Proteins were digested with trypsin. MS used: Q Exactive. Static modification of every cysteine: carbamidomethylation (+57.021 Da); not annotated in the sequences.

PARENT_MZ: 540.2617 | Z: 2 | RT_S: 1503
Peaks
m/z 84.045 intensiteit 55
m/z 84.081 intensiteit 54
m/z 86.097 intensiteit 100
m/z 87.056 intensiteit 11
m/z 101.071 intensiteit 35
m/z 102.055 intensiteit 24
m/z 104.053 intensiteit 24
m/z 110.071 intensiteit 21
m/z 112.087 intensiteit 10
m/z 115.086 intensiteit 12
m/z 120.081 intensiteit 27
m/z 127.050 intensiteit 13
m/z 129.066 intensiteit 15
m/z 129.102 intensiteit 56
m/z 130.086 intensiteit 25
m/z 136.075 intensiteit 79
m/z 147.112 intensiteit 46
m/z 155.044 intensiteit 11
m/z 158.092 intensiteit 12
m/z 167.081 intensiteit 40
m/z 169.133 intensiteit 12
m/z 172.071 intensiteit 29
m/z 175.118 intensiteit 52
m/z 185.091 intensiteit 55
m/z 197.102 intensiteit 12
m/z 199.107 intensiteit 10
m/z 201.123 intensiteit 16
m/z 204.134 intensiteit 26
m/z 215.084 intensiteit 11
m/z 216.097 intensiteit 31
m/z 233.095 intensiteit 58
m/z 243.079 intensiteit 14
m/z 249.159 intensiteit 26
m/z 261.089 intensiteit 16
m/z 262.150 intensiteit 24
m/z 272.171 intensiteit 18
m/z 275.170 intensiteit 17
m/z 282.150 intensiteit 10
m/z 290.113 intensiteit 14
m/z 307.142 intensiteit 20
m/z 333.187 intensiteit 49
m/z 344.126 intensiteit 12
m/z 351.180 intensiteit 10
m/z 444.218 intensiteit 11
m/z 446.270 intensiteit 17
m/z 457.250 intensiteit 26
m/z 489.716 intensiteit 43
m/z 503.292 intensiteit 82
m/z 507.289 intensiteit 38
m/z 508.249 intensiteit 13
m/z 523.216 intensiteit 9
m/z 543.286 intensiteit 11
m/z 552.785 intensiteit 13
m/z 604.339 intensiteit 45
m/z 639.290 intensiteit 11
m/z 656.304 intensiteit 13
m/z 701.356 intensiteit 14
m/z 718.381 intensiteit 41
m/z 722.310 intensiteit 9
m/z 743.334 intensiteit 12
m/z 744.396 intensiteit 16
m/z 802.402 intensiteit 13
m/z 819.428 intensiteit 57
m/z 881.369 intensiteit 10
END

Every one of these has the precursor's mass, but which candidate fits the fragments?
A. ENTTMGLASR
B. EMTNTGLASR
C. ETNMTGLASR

Answer B: EMTNTGLASR.

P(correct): 99%
Peaks accounted for: immonium L/I (86.097); y5 (503.292); a2 (233.095); y8 (819.428); immonium E-18 (84.045); y1 (175.118); y3 (333.187); y6 (604.339); y7 (718.381); a1 (102.055); y2 (262.150); immonium M (104.053); y4 (446.270); b2 (261.089); y7-17 (701.356); b2-18 (243.079); y8-17 (802.402); y1-17 (158.092); b3-18 (344.126); immonium N (87.056); immonium R-17 (112.087); y7-17^2 (351.180)